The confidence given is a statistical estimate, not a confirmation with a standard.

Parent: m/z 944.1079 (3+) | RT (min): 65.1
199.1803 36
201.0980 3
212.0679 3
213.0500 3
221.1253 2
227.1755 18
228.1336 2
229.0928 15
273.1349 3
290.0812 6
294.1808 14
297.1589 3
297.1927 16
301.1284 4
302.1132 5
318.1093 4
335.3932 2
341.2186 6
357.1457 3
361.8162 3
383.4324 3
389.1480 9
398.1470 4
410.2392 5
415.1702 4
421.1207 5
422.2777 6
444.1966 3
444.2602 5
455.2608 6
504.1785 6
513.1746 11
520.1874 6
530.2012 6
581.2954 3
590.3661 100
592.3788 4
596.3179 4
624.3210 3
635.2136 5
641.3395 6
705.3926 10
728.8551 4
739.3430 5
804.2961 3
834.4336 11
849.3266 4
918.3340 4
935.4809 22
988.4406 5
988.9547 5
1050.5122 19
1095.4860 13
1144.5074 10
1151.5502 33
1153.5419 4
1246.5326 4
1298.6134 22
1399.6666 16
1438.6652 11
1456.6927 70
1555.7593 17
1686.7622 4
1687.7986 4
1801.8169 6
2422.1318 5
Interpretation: LLNNWDVCADMVGTFTDTEDPAKFK (99%)
Modifications: none
Molecular formula: C125H188N30O41S2
Calculated mass: 2829.2990 Da
Explained intensity: 82%
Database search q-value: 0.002
Protein's organism: Homo sapiens
Observed mass: 2829.302 Da
Stretches of unproven order: D6-V7, C8-A9, P21-A22, F24-K25
Assignments: 590.3661 [y5], 1456.6927 [y13], 199.1803 [a2], 1151.5502 [y10], 935.4809 [y8], 1298.6134 [y11], 1050.5122 [y9], 227.1755 [b2], 1555.7593 [y14], 297.1927 [internal PAK], 1399.6666 [y12], 229.0928 [internal NN], 294.1808 [y2], 1095.4860 [y20++], 834.4336 [y7], 705.3926 [y6], 1144.5074 [b10], 389.1480 [internal DVCA], 530.2012 [internal NNWD], 341.2186 [b3], 290.0812 [internal CAD], 641.3395 [b5], 422.2777 [y3], 1801.8169 [y16], 455.2608 [b4], 988.4406 [y18++], 421.1207 [internal CADM], 444.2602 [internal PAKF], 739.3430 [b6-NH3], 302.1132 [internal WD], 728.8551 [y13++], 415.1702 [internal NNW], 301.1284 [internal NW], 318.1093 [internal DVC], 273.1349 [internal NW-CO], 624.3210 [b5-NH3], 201.0980 [internal NN-CO], 228.1336 [internal LN]

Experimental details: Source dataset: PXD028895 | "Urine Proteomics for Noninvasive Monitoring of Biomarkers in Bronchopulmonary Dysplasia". The biological material was derived from Homo sapiens. Experimental condition: material: urine; time: within 72 hours of birth; extract: MStern Blotting tryptic digest. The peptides come from proteins digested with trypsin. Fragmentation by HCD; spectra measured on Q Exactive.